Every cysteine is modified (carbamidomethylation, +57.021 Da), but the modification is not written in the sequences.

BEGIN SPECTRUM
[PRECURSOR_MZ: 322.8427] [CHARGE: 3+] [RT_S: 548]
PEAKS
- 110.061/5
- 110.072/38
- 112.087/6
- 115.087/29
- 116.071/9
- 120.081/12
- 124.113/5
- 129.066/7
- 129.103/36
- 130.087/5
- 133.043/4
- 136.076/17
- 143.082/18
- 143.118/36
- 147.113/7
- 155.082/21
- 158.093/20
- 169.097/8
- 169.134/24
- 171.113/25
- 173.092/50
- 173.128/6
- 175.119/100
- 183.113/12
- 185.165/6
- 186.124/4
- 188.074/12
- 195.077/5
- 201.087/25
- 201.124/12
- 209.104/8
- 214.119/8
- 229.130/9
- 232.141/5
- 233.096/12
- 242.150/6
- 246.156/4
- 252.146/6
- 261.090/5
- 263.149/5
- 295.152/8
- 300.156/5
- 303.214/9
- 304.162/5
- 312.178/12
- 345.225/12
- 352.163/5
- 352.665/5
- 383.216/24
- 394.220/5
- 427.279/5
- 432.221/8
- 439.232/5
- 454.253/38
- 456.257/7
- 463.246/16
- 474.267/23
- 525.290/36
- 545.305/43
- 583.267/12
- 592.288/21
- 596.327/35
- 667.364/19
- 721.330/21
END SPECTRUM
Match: AEVAAAAAHR (high)
Calculated mass: 965.5043 Da; Precursor error: +2.1 ppm; Backbone bonds with an ion: 8 of 9; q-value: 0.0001; Order not shown by the fragments: A1-E2
Assignments: 175.119 -> y1, 173.092 -> a2, 454.253 -> y4, 110.072 -> imm H, 525.290 -> y5, 143.118 -> internal VA-CO, 596.327 -> y6, 115.087 -> internal AA-CO, 171.113 -> internal VA, 201.087 -> b2, 383.216 -> y3, 158.093 -> y1-NH3, 667.364 -> y7, 143.082 -> internal AA, 312.178 -> y2, 295.152 -> y2-NH3, 214.119 -> internal AAA, 209.104 -> internal AH, 242.150 -> internal VAA, 112.087 -> imm R-NH3, 263.149 -> y5^2, 439.232 -> y9-H2O^2, 300.156 -> b3

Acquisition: The specimen is from Mus musculus. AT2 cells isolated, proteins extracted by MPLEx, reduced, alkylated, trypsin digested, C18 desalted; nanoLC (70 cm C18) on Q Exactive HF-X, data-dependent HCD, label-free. Conditions of this sample: strain: C57BL/6J; material: isolated lung alveolar type 2 cells; genotype: wild type (WT/CreERT). The digest was prepared with trypsin. Fragmentation method: HCD.